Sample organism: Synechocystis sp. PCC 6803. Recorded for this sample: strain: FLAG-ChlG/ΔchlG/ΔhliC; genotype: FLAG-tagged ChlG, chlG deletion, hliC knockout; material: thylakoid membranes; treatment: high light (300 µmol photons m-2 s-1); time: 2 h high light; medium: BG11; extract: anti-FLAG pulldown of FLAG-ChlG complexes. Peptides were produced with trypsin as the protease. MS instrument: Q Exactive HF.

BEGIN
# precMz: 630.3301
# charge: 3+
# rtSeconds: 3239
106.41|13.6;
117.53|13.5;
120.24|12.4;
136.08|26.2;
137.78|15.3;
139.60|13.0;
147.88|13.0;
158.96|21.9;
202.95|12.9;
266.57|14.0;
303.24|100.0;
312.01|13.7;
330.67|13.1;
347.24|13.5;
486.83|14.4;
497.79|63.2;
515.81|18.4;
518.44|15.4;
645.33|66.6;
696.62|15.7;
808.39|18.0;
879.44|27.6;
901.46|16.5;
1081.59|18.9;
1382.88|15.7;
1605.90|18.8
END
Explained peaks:
* 645.33 = y6
* 808.39 = y7
* 879.44 = y8
* 1081.59 = b11
* 136.08 = immonium Y
Top candidate: IINEPTAASLAYGLDQGR
Probability: 60%
Not ruled out: something else, 40%